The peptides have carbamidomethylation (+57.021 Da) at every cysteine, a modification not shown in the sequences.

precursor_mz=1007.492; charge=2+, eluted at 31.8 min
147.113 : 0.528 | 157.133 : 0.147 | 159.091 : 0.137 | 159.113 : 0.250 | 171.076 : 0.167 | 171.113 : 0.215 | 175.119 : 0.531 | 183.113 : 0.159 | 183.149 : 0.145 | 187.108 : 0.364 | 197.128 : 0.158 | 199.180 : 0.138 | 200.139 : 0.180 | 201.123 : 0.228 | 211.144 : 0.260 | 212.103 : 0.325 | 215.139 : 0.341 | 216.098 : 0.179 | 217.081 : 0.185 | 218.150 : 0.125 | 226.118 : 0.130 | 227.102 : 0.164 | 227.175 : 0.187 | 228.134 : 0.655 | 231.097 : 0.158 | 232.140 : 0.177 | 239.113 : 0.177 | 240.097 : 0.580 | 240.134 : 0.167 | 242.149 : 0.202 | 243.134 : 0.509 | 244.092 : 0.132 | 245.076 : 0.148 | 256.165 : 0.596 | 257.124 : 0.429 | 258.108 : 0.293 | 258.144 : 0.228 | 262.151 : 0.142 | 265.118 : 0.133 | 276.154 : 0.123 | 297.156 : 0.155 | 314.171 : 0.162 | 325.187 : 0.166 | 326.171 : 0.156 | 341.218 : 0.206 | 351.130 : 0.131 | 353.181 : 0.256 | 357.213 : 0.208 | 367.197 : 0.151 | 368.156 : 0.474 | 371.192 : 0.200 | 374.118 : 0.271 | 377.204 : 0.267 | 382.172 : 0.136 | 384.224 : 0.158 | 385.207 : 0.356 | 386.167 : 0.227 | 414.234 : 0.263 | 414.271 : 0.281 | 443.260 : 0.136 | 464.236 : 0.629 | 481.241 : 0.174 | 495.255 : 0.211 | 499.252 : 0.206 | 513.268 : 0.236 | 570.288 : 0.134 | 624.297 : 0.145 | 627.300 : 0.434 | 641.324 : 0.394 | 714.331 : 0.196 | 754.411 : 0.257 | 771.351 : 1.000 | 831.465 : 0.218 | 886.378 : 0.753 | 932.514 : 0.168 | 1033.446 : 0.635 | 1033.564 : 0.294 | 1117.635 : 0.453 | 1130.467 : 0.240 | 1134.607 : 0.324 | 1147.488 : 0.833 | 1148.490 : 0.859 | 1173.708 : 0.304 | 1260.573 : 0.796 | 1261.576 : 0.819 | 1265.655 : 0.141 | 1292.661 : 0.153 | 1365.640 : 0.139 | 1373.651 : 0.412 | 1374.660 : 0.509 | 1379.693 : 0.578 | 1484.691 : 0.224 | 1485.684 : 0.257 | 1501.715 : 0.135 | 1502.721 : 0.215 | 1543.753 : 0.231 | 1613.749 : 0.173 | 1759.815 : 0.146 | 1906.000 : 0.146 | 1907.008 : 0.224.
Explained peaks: 147.113 -> y1 +K; 276.154 -> y2 +E; 377.204 -> y3 +T; 464.236 -> y4 +S; 627.300 -> y5 +Y; 714.331 -> y6 +S; 771.351 -> y7 +G; 886.378 -> y8 +N[+0.9840]; 1033.446 -> y9 +F; 1147.488 -> y10 +N; 1260.573 -> y11 +L; 1373.651 -> y12 +L; 1501.715 -> y13 +Q; 256.165 -> b3 +AAI; 385.207 -> b4 +E; 513.268 -> b5 +Q; 641.324 -> b6 +Q; 754.411 -> b7 +L; 258.144 -> y2-H2O; 1130.467 -> y10-NH3; 1484.691 -> y13-NH3; 367.197 -> b4-H2O; 495.255 -> b5-H2O; 624.297 -> b6-NH3; 357.213 -> a4; 314.171 -> int(AIE); 341.218 -> int(LLN); 353.181 -> int(IEQ-H2O); 368.156 -> int(EQQ-H2O); 371.192 -> int(IEQ); 386.167 -> int(EQQ); 499.252 -> int(IEQQ); 1148.490 -> y10 iso1; 1261.576 -> y11 iso1; 1374.660 -> y12 iso1; 1485.684 -> y13-NH3 iso1; 1502.721 -> y13 iso1
Possible identities:
* AAIEQQLLNFN[+0.9840]GSYSTEK | very strong, 99%
Modifications: deamidation on N11
Explained intensity: 50%
Cleavages seen: 15 of 17
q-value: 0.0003

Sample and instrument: Recorded for this sample: organism: SEM1b microbial consortium (Ruminiclostridium thermocellum, Coprothermobacter proteolyticus, Methanothermobacter thermautotrophicus and others); material: cells from culture; medium: spruce cellulose medium; time: 18 h. Proteins were subjected to digestion with trypsin. Instrument used: Q Exactive. Fragmentation used: HCD.